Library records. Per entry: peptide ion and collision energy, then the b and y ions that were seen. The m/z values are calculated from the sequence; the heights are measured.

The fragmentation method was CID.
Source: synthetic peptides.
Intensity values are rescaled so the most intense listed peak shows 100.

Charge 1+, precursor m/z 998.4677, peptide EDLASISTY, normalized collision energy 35
358.161|6 = b3
370.161|3 = y3
429.198|5 = b4
483.245|13 = y4
516.230|17 = b5
570.277|21 = y5
629.314|100 = b6
641.314|10 = y6
716.346|29 = b7
754.398|15 = y7
817.394|68 = b8
869.425|5 = y8

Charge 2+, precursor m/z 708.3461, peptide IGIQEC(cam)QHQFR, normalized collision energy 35
284.197|5 = b3
322.187|37 = y2
412.255|34 = b4
438.201|5 = y6++
450.246|61 = y3
502.722|8 = y7++
541.298|11 = b5
566.751|37 = y8++
587.305|100 = y4
621.290|11 = b10++
623.293|82 = y9++
651.804|100 = y10++
701.329|5 = b6
715.363|11 = y5
829.387|16 = b7
875.394|89 = y6
966.446|53 = b8
1004.437|87 = y7
1094.505|45 = b9
1132.495|26 = y8
1241.573|55 = b10
1245.579|3 = y9

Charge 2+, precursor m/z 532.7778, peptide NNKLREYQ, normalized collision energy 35
229.093|24 = b2
310.140|12 = y2
357.188|12 = b3
418.735|35 = y6++
459.743|53 = b7++
470.272|18 = b4
475.756|47 = y7++
595.283|47 = y4
626.373|18 = b5
708.367|100 = y5
755.416|12 = b6
836.462|47 = y6
918.479|18 = b7

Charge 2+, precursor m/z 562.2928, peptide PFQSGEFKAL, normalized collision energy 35
203.139|12 = y2
245.128|37 = b2
331.234|12 = y3
332.687|4 = y6++
373.187|52 = b3
440.232|6 = y8++
460.219|17 = b4
461.227|10 = b8++
478.302|34 = y4
496.745|100 = b9++
513.766|7 = y9++
517.241|9 = b5
607.345|4 = y5
646.283|28 = b6
664.366|27 = y6
751.398|61 = y7
793.352|31 = b7
879.457|53 = y8
921.446|41 = b8
992.484|8 = b9
1026.526|13 = y9

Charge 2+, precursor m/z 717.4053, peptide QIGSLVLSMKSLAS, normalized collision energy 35
242.150|4 = b2
299.171|5 = b3
362.189|1 = y7++
377.203|2 = y4
386.203|4 = b4
418.731|1 = y8++
499.287|22 = b5
505.298|17 = y5
524.807|1 = y10++
529.307|6 = b10++
568.323|2 = y11++
572.823|12 = b11++
596.834|4 = y12++
598.356|34 = b6
629.365|22 = b12++
636.339|40 = y6
653.376|4 = y13++
664.884|100 = b13++
723.371|10 = y7
798.472|13 = b8
836.455|43 = y8
929.512|12 = b9
935.523|25 = y9
1048.607|6 = y10
1057.607|8 = b10
1135.639|4 = y11
1144.639|7 = b11
1192.661|19 = y12
1257.724|10 = b12

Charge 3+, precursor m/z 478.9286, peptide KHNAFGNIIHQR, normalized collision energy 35
175.119|9 = y1
220.622|5 = y3++
226.124|3 = b4++
266.161|3 = b2
277.164|6 = y4++
303.178|12 = y2
333.706|3 = y5++
380.204|2 = b3
385.191|21 = b7++
390.727|9 = y6++
419.238|12 = y7++
440.236|31 = y3
441.733|19 = b8++
451.241|10 = b4
492.772|4 = y8++
498.275|5 = b9++
528.291|5 = y9++
553.320|21 = y4
566.804|6 = b10++
585.312|27 = y10++
598.310|4 = b5
630.833|4 = b11++
653.842|100 = y11++
655.331|15 = b6
666.405|3 = y5
769.374|2 = b7
780.448|2 = y6
837.469|2 = y7
882.458|3 = b8
995.542|1 = b9

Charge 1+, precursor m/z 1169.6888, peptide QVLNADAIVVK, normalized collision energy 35
341.218|4 = b3
345.250|8 = y3
455.261|4 = b4
458.334|23 = y4
526.298|6 = b5
529.371|100 = y5
641.325|11 = b6
644.398|21 = y6
712.362|30 = b7
715.435|13 = y7
825.446|64 = b8
829.478|23 = y8
924.515|91 = b9
942.562|25 = y9
1023.583|57 = b10
1041.630|6 = y10